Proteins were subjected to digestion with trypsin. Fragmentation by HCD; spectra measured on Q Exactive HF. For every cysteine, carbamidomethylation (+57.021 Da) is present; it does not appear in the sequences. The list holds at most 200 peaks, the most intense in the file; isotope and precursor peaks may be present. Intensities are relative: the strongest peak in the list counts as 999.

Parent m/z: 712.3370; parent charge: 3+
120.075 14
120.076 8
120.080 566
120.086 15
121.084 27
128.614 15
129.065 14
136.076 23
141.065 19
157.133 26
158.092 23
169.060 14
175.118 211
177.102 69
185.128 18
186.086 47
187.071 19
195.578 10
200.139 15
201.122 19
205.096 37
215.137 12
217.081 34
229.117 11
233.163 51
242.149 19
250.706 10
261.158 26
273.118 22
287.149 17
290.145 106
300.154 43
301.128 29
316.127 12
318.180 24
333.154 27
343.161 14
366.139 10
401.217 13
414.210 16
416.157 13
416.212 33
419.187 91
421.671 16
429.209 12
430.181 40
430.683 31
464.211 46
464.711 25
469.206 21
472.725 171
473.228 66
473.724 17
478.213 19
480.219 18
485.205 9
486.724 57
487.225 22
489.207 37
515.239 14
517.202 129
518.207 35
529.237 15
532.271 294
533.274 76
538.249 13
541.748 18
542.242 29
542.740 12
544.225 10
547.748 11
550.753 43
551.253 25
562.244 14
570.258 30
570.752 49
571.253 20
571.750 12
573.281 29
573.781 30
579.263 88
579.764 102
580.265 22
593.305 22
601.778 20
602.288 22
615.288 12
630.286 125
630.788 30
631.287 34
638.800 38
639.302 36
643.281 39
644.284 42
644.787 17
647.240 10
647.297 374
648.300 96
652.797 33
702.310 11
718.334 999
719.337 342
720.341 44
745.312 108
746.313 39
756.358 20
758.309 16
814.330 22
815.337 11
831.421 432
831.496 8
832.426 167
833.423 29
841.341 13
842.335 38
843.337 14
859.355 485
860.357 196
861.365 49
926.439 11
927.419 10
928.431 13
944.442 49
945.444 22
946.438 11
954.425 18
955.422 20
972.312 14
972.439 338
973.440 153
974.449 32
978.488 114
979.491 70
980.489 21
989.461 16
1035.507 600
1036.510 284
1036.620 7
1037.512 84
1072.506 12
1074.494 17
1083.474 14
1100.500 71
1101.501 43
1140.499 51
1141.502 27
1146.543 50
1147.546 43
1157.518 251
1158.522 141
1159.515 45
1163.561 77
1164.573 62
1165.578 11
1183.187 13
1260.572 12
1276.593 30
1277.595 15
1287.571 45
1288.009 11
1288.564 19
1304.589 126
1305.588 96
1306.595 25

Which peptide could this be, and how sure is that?
TDYHIDNIQGFIADLEDR
Assignment confidence: 0.99

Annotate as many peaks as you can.
718.334 is y6; 1035.507 is y9; 120.080 is imm(F); 859.355 is b7; 831.421 is y7; 647.297 is y5; 719.337 is y6 isotope; 972.439 is b8; 532.271 is y4; 1036.510 is y9 isotope; 1157.518 is b10; 175.118 is y1; 860.357 is b7 isotope; 832.426 is y7 isotope; 973.440 is b8 isotope; 1158.522 is b10 isotope; 517.202 is b4; 1304.589 is b11; 630.286 is b5; 978.488 is y8; 745.312 is b6; 290.145 is y2; 579.764 is b10^2 isotope; 648.300 is y5 isotope; 1305.588 is b11 isotope; 419.187 is y3; 579.263 is b10^2; 1037.512 is y9 2nd isotope; 1163.561 is y10; 533.274 is y4 isotope; 1100.500 is b9; 979.491 is y8 isotope; 177.102 is int GF-CO; 1164.573 is y10 isotope; 486.724 is b8^2; 233.163 is int FI-CO; 1140.499 is b10-NH3; 1146.543 is y10-NH3; 570.752 is b10-NH3^2; 944.442 is a8; 861.365 is b7 2nd isotope; 186.086 is int QG; 1287.571 is b11-NH3; 720.341 is y6 2nd isotope; 1147.546 is y10-NH3 isotope; 1101.501 is b9 isotope; 300.154 is int IAD; 550.753 is b9^2; 644.284 is b11-NH3^2; 430.181 is b7^2; 746.313 is b6 isotope; 842.335 is b7-NH3; 489.207 is a4; 205.096 is int GF; 518.207 is b4 isotope; 217.081 is b2; 631.287 is b5 isotope; 416.212 is y7^2; 652.797 is b11^2; 974.449 is b8 2nd isotope; 430.683 is b7^2 isotope; 1276.593 is a11; 570.258 is b10-H2O^2; 573.781 is y10-H2O^2 isotope; 833.423 is y7 2nd isotope; 542.242 is b9-NH3^2; 301.128 is int YH; 573.281 is y10-H2O^2; 333.154 is int QGF; 121.084 is imm(F) isotope; 1141.502 is b10-NH3 isotope; 261.158 is int FI; 157.133 is int IA-CO; 1306.595 is b11 2nd isotope; 551.253 is b9^2 isotope; 318.180 is int GFI; 158.092 is y1-NH3; 136.076 is imm(Y); 487.225 is b8^2 isotope; 580.265 is b10^2 2nd isotope; 273.118 is y2-NH3; 602.288 is a5; 945.444 is a8 isotope; 980.489 is y8 2nd isotope; 571.253 is b10-NH3^2 isotope; 955.422 is b8-H2O isotope; 1288.564 is b11-NH3 isotope; 478.213 is b8-NH3^2; 242.149 is int IQ; 187.071 is int AD; 201.122 is int ID-CO; 185.128 is int IA; 541.748 is b9-H2O^2; 954.425 is b8-H2O; 480.219 is int HIDN; 644.787 is b11-NH3^2 isotope; 414.210 is int YHI; 421.671 is b7-NH3^2; 1277.595 is a11 isotope; 529.237 is int DYHI; 843.337 is b7-NH3 isotope; 1083.474 is b9-NH3; 343.161 is int IDN; 515.239 is y4-NH3; 841.341 is b7-H2O; 416.157 is int DYH; 542.740 is b9-NH3^2 isotope; 571.750 is b10-NH3^2 2nd isotope; 1072.506 is a9; 1165.578 is y10 2nd isotope; 229.117 is int ID

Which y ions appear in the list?
y1, y2, y3, y4, y5, y6, y7, y8, y9 and y10.

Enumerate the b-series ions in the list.
b2, b4, b5, b6, b7, b8, b9, b10 and b11.